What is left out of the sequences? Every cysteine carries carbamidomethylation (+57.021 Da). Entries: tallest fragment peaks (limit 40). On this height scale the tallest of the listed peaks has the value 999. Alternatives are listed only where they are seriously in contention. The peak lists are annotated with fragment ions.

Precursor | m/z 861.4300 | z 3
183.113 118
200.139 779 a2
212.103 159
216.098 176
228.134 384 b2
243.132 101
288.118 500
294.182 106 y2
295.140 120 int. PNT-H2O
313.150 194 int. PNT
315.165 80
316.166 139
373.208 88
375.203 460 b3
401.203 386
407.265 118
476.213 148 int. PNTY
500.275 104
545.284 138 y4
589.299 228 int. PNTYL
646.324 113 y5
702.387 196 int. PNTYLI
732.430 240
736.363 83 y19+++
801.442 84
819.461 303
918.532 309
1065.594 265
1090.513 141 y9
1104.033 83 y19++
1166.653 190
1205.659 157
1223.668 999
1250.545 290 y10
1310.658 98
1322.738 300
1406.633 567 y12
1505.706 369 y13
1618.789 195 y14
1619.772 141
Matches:
#1 NLFPNTYLIVGVCSDELTHNFK via the M+1 peak | 85%
PTMs: only the fixed ones
Monoisotopic mass: 2580.2683 Da
Share of listed intensity explained: 48%
Bonds covered: 10 of 21
Source protein: Choline-phosphate cytidylyltransferase A (PCYT1A, P49585)
Species: Homo sapiens
Measured neutral mass: 2581.268 Da (M+1 peak)
Residues the ladder does not order: N1-L2, P4-L8, G11-V12, S14-L17, H19-N20, F21-K22

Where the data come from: The sample under study is from Homo sapiens. Experimental condition: strain: OVISE; material: cultured cells; genotype: ARID1A mutant with tet-inducible wild-type ARID1A; treatment: vehicle (DMSO); time: 96 h; medium: RPMI 1640 with 10% fetal calf serum. The digesting enzyme was trypsin. Spectra were acquired by HCD fragmentation.